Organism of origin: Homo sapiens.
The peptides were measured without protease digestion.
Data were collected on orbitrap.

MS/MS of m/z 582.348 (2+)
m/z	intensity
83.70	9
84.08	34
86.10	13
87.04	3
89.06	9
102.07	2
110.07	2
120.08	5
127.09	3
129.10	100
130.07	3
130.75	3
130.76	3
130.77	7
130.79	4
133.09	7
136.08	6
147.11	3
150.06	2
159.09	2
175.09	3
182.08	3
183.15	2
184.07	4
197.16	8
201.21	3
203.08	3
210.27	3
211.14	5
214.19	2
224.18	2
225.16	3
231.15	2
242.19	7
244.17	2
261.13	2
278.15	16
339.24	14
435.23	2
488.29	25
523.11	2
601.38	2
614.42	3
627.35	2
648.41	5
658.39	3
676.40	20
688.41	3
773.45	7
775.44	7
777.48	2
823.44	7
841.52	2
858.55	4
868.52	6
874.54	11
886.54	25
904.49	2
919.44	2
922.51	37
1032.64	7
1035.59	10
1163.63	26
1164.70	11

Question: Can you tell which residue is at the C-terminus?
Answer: Methionine, written M.

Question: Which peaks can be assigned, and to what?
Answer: y1 +M at 150.06 | y2 +K at 278.15 | y4 +PL at 488.29 | y5 +L at 601.38 | y6 +S at 688.41 | y7 +S at 775.44 | y8 +F at 922.51 | y9 +I at 1035.59 | b2 +KI at 242.19 | b6 at 676.40 | b7 +P at 773.45 | b8 +L at 886.54 | y2-NH3 at 261.13 | y8-H2O at 904.49 | b2-H2O at 224.18 | b2-NH3 at 225.16 | b6-H2O at 658.39 | b8-H2O at 868.52 | a2 at 214.19 | a6 at 648.41 | a8 at 858.55 | int. PLK at 339.24 | int. IFSS at 435.23 | immonium K-NH3 at 84.08 | immonium L/I at 86.10 | immonium F at 120.08

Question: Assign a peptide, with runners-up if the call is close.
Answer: KIFSSLPLKM
Match probability: 0.99

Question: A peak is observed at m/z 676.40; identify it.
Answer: Peak m/z 676.40 -> b6: the first 6 residues (KIFSSL), charge 1+.

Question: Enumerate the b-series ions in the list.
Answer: b2, b6, b7 and b8.

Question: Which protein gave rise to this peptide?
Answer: Retroelement silencing factor 1 (RESF1, Q9HCM1), residues 911 to 920.